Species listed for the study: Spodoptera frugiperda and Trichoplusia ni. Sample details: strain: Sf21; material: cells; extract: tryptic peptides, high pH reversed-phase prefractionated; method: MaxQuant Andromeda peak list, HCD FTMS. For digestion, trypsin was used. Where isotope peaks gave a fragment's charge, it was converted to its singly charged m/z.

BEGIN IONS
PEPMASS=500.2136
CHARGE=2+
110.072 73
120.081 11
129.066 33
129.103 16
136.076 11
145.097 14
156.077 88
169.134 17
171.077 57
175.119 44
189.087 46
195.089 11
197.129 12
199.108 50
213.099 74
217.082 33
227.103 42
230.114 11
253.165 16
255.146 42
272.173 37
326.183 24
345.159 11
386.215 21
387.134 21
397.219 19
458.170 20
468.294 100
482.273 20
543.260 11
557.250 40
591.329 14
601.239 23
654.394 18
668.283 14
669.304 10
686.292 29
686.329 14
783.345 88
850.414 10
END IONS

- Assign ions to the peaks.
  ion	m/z
y1	156.077
y2	213.099
y3	326.183
y4	397.219
y5	557.250
y6	686.292
y7	783.345
b2	217.082
y2-H2O	195.089
y6-H2O	668.283
a2	189.087
internal PE-CO	199.108
internal PE	227.103
internal C(cam)AL	345.159
internal PEC(cam)	387.134
internal PEC(cam)A	458.170
H immonium	110.072

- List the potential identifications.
  TDPEC(cam)ALGH, probability 99%

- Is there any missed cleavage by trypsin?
  Missed sites: 0.

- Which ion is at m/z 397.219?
  Ion y4 is the peak at m/z 397.219: the last 4 residues (ALGH), charge 1+.

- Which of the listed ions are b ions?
  b2.

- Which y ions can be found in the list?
  y1, y2, y3, y4, y5, y6 and y7.